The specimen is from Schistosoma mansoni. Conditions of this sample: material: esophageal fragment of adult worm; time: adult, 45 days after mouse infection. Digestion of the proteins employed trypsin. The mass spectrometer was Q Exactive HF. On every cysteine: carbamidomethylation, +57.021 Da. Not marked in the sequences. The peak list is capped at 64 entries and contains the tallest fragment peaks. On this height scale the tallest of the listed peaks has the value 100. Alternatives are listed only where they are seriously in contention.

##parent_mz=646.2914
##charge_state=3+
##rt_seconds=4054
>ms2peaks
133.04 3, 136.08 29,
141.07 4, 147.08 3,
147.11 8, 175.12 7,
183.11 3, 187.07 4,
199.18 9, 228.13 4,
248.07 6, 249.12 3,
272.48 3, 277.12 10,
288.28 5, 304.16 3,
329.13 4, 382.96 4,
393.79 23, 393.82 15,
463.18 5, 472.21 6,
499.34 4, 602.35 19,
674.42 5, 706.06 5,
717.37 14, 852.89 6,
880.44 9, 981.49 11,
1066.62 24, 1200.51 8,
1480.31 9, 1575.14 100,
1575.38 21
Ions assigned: [(147.11, "y1"), (602.35, "y6"), (717.37, "y7"), (880.44, "y8"), (981.49, "y9"), (187.07, "b2"), (463.18, "b4"), (133.04, "imm(C(cam))"), (136.08, "imm(Y)")]
Interpretation: ADFEVSCFTYDGIDAVK
Match confidence: 0.90
Modifications: only the fixed ones; Precursor error: -1.9 ppm; Explained intensity: 25%; Cleavages seen: 7 of 16; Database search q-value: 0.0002; Precursor neutral mass: 1935.852 Da